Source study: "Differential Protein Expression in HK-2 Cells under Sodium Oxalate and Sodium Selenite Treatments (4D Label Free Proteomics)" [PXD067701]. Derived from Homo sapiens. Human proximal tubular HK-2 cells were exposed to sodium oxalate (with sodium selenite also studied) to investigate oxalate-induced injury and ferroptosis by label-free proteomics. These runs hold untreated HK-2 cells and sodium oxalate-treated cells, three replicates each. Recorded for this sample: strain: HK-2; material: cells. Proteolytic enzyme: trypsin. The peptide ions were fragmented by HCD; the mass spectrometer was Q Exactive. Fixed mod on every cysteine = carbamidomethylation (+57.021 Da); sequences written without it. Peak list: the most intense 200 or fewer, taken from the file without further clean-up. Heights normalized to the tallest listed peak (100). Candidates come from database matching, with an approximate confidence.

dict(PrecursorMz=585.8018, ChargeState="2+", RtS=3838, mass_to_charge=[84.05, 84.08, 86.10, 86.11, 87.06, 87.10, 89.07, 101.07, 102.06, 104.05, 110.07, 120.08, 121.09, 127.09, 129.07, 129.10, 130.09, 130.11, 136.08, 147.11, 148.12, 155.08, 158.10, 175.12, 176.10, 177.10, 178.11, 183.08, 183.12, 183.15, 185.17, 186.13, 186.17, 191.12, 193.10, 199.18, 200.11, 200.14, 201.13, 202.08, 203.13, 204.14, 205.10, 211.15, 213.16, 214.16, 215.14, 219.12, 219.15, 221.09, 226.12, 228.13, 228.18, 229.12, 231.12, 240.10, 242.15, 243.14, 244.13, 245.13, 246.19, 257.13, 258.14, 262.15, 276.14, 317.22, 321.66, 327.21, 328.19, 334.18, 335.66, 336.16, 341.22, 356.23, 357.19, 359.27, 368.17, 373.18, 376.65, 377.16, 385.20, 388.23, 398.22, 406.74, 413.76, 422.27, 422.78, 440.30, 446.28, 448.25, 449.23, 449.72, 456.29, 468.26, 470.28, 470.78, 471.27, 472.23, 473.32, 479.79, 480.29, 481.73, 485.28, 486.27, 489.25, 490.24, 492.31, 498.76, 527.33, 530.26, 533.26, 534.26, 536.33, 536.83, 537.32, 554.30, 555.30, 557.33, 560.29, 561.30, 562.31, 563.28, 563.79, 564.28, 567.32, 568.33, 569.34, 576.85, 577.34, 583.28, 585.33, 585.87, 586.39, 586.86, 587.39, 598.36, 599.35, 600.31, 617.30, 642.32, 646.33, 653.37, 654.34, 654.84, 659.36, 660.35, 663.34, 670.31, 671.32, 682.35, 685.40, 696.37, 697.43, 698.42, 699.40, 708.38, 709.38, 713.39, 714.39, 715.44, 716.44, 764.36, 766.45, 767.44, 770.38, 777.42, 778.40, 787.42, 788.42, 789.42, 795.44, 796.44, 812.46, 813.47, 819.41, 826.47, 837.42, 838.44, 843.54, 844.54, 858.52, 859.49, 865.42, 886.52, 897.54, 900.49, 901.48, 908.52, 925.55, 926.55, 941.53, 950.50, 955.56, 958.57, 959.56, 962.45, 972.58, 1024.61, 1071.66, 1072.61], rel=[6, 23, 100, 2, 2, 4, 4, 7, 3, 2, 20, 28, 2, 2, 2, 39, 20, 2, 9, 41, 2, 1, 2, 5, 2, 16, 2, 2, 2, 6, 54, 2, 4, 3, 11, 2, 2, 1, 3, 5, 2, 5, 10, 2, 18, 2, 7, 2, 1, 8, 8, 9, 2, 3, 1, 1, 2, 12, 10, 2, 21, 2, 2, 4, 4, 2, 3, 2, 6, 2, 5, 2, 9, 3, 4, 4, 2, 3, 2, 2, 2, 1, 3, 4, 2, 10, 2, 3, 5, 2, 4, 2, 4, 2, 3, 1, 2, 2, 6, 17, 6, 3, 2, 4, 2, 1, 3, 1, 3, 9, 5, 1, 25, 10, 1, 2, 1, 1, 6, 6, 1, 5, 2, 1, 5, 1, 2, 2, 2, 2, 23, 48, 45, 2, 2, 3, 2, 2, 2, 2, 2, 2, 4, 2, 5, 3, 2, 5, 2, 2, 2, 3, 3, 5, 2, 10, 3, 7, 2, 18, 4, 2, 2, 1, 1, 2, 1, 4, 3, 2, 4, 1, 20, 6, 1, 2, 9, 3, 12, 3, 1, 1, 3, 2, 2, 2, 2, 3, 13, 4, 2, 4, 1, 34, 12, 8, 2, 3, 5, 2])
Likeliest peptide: GYLEFDALSR [80%]
Interpreted peaks: 84.05 imm. E-H2O, 86.10 imm. L/I, 87.10 imm. L/I M+1, 102.06 imm. E, 120.08 imm. F, 121.09 imm. F M+1, 136.08 imm. Y, 175.12 y1, 193.10 a2, 221.09 b2, 245.13 y2-NH3, 334.18 b3, 446.28 y4, 561.30 y5, 562.31 y5 M+1, 708.38 y6, 709.38 y6 M+1, 819.41 y7-H2O, 837.42 y7, 950.50 y8